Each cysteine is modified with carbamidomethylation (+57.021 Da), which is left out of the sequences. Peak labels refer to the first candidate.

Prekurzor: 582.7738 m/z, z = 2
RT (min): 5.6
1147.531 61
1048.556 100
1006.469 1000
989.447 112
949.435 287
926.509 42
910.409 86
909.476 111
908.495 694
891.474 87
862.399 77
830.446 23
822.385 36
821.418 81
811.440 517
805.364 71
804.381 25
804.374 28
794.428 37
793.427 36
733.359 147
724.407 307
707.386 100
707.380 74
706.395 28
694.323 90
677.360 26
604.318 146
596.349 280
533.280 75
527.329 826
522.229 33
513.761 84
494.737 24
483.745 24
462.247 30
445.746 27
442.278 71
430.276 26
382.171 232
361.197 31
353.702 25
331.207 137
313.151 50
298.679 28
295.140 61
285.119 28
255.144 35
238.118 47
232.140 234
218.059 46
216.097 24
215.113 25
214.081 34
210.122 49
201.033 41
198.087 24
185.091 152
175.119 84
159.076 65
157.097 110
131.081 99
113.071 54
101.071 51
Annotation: y1 +R = 175.119, y2 +G = 232.140, y8 = 949.435, y9 +G = 1006.469, b2 +SA = 159.076, b3 +G = 216.097, b4 +P = 313.151, y2-NH3 = 215.113, y9-NH3 = 989.447, y9-H2O^2 = 494.737, b3-H2O = 198.087, b4-H2O = 295.140, b5-H2O = 382.171, a2 = 131.081
Peptide candidates:
1. SAGPSEM[+15.9949]TRGR (0.95)
Bonds covered: 5 of 10
Order not fixed by the main ion series: S1-A2, S5-R9

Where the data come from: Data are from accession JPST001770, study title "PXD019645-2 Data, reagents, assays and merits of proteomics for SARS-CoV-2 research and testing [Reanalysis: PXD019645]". Proteolysis was carried out with trypsin. Which instrument? Orbitrap Fusion Lumos.